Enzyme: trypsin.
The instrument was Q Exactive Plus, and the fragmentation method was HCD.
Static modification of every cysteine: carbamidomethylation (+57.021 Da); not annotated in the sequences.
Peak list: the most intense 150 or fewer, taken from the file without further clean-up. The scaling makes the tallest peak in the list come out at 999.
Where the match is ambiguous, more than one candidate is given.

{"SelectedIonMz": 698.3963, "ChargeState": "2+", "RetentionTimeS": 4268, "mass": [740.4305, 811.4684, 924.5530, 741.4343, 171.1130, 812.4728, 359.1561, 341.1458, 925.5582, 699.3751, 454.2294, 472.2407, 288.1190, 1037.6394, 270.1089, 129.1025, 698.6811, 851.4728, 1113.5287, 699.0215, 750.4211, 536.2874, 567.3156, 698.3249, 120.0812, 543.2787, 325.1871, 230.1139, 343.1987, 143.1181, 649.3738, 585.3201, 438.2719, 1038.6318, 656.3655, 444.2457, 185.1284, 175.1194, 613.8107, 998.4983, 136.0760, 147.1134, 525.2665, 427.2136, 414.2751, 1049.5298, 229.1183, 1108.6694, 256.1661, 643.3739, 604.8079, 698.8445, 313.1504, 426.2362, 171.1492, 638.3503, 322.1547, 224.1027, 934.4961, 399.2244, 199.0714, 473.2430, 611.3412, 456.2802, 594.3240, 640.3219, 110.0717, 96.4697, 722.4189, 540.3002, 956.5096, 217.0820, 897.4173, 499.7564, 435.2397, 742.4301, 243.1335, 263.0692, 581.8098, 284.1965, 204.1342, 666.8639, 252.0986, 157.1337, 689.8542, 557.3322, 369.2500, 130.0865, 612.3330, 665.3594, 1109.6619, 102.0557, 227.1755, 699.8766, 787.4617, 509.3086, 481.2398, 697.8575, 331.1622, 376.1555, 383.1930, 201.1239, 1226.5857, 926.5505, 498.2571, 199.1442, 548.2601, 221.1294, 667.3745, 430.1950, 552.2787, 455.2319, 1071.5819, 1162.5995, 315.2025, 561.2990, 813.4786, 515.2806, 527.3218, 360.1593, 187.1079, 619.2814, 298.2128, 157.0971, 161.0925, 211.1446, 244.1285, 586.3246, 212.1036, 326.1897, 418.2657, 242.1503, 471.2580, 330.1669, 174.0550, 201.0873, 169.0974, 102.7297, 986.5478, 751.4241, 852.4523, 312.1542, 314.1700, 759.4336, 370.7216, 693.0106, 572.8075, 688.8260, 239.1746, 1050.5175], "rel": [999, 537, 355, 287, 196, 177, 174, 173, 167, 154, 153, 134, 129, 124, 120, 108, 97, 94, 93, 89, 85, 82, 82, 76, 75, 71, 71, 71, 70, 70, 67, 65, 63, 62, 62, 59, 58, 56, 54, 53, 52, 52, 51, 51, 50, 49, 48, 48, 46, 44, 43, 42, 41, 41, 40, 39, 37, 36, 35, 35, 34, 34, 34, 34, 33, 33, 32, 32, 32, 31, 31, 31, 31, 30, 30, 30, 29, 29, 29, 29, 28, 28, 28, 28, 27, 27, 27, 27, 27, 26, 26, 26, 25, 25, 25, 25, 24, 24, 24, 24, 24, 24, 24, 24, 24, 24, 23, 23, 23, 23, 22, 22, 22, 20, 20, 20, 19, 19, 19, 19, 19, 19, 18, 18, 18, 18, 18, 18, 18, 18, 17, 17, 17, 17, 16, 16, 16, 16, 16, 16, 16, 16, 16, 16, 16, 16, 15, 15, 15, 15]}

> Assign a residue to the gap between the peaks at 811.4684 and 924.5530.
Subtraction gives 113.0846, which matches the residue mass of leucine or isoleucine (L/I) (113.0841).

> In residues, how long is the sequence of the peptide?
14 residues long.

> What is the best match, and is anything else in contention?
ESAALLAPPQSALK
ID confidence: high, 99%
Lower-ranked matches: nothing close

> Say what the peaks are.
102.0557 a1 | 129.1025 y1-H2O | 130.0865 y1-NH3 | 147.1134 y1 | 157.1337 internal AL-CO | 169.0974 internal AP | 185.1284 internal AL | 199.0714 b2-H2O | 212.1036 internal SAA-H2O | 217.0820 b2 | 227.1755 internal LL | 230.1139 internal SAA | 256.1661 internal AAL | 270.1089 b3-H2O | 288.1190 b3 | 298.2128 internal ALL | 313.1504 internal PQS | 331.1622 a4 | 341.1458 b4-H2O | 343.1987 internal SAAL | 359.1561 b4 | 360.1593 b4 13C | 369.2500 internal AALL | 370.7216 y7++ | 418.2657 y4 | 444.2457 a5 | 454.2294 b5-H2O | 455.2319 b5-H2O 13C | 472.2407 b5 | 473.2430 b5 13C | 481.2398 internal PPQSA | 557.3322 a6 | 567.3156 b6-H2O | 585.3201 b6 | 586.3246 b6 13C | 594.3240 internal PPQSAL | 638.3503 b7-H2O | 643.3739 y6 | 656.3655 b7 | 722.4189 y7-H2O | 740.4305 y7 | 741.4343 y7 13C | 811.4684 y8 | 812.4728 y8 13C | 813.4786 y8 13C2 | 924.5530 y9 | 925.5582 y9 13C | 1037.6394 y10 | 1108.6694 y11
Looks chimeric with: VALDM[+15.9949]TTLTIM[+15.9949]R (2+), giving 171.1130 b2 | 175.1194 y1 | 284.1965 b3 | 322.1547 y2 | 399.2244 b4 | 435.2397 y3 | 536.2874 y4 | 649.3738 y5 | 750.4211 y6 | 998.4983 y8 | 1113.5287 y9